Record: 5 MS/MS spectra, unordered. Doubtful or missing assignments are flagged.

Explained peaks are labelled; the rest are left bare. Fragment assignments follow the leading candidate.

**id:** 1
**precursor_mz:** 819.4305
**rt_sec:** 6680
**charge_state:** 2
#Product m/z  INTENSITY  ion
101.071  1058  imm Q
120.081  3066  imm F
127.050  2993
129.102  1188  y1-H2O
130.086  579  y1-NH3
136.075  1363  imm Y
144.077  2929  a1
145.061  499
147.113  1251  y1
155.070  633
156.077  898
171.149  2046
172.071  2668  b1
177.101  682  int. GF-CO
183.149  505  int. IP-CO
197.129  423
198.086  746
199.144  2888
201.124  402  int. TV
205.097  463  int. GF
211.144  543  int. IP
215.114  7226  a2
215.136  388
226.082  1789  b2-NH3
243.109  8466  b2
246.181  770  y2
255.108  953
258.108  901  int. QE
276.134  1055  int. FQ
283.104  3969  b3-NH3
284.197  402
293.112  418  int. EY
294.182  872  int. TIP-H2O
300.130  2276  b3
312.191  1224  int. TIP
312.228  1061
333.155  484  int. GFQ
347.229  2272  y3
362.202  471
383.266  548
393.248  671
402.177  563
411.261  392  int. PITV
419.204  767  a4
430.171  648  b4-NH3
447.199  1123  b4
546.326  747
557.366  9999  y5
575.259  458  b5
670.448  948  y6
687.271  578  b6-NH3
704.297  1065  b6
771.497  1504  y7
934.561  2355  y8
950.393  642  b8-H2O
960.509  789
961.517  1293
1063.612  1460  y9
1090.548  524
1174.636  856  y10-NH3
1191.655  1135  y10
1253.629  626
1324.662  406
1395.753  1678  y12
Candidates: {"[+57.0215]-NAGFQEYTIPITVK": 0.50, "anything else": 0.50}

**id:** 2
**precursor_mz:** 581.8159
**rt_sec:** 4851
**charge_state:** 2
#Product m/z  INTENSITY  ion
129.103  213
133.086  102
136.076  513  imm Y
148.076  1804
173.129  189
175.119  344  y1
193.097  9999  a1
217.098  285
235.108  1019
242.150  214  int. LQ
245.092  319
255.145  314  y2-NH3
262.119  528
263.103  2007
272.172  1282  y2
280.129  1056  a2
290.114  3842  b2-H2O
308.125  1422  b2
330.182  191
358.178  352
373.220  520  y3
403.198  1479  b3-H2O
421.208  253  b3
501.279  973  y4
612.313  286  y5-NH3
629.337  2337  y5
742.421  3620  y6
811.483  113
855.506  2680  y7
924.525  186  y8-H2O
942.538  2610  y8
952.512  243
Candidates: {"[+57.0215]-YSILQQTPR": 0.85, "anything else": 0.15}
Organism: Homo sapiens

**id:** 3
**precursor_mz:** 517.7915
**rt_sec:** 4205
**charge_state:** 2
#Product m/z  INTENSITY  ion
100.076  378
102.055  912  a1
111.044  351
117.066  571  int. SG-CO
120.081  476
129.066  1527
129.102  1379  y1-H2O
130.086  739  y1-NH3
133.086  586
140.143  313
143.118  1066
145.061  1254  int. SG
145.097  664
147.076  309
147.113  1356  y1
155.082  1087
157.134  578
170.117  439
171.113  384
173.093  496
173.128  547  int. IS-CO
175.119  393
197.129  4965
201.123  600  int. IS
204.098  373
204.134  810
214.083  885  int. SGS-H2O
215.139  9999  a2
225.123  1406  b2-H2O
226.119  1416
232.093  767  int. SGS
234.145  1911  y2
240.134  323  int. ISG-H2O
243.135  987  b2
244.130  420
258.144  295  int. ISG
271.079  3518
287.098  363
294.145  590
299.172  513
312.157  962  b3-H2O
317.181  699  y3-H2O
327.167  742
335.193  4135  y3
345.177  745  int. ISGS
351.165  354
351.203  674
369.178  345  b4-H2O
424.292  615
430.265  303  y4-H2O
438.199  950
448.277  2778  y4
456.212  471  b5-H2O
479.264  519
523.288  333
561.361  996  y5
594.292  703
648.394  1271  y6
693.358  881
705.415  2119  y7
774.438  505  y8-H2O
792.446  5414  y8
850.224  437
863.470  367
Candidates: {"EISGSIITSK": 0.99}
Organism: Homo sapiens

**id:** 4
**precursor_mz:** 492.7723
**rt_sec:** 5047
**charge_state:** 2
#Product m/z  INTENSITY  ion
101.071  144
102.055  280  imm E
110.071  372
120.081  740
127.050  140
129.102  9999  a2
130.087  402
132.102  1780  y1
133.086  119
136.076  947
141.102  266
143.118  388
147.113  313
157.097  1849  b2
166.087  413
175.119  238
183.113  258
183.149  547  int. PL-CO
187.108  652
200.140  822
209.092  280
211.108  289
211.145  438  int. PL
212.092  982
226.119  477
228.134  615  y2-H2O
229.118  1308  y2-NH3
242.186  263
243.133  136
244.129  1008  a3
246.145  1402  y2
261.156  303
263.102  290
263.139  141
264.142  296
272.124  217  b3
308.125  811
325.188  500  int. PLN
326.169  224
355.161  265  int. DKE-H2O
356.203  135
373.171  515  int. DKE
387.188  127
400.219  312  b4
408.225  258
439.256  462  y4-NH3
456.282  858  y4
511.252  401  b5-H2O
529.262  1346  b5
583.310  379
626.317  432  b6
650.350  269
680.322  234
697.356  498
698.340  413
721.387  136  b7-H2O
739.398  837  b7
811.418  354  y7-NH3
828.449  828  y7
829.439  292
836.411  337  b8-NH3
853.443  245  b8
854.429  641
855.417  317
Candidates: {"GVDKEPLNL": 0.99}
Organism: Homo sapiens

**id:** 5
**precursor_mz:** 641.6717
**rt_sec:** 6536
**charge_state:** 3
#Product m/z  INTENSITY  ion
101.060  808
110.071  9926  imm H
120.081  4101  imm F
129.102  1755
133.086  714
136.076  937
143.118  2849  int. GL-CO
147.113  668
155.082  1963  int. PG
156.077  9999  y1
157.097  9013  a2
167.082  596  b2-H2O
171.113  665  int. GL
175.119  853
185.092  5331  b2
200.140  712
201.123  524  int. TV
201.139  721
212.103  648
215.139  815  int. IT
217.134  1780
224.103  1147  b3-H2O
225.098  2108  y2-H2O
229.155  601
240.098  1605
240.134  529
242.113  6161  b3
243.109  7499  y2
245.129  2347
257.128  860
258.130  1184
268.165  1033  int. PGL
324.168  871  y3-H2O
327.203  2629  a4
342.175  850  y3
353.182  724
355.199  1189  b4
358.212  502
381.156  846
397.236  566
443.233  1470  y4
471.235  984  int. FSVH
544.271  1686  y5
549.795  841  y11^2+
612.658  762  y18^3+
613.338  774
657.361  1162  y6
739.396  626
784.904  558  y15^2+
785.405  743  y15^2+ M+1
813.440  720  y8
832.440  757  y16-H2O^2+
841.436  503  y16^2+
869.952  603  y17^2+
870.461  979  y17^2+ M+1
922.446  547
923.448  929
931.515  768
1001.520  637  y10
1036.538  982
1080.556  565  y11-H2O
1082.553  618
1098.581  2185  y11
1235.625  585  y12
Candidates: {"SPGLFSVHPSTGVITTVSH": 0.99}
Organism: Homo sapiens

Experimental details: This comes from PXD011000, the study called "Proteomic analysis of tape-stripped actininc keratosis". The biological source of the sample is Homo sapiens. The digesting enzyme was trypsin. Acquired on Q Exactive with HCD.